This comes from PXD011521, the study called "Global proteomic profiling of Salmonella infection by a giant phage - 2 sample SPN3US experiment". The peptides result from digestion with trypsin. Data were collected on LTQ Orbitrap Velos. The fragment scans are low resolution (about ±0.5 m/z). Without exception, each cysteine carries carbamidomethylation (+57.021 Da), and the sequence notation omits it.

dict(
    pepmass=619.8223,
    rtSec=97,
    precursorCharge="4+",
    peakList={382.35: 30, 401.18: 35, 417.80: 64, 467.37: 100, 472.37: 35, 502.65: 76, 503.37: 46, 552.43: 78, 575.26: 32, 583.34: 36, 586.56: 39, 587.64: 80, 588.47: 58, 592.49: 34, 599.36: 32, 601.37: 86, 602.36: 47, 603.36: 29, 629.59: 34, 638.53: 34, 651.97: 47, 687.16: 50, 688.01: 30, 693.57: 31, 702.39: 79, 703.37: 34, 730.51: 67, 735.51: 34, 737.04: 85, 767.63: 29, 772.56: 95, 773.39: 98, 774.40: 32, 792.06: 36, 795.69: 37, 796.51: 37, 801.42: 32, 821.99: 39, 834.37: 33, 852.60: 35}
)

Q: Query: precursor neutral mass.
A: 2475.260 Da [(m/z − 1.00728) × 4].

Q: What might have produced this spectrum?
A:
1. HNALNAAAAVAVATEEGIADDAILR 0.99

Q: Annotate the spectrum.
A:
  382.35 b8++
  401.18 y3+
  467.37 b10++
  472.37 y4+
  552.43 b12++
  638.53 b14++
  651.97 y12++
  702.39 y6+
  703.37 y6+ isotope
  737.04 y14++
  767.63 b16++
  772.56 y15++
  773.39 y7+
  774.40 y7+ isotope
  821.99 y16++
  834.37 b9+
  852.60 b18++

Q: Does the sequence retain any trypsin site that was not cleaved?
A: No missed sites.

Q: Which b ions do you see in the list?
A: b8, b9, b10, b12, b14, b16 and b18.

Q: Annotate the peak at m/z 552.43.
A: You are looking at b12++ at m/z 552.43, which corresponds to the first 12 residues (HNALNAAAAVAV), charge 2+.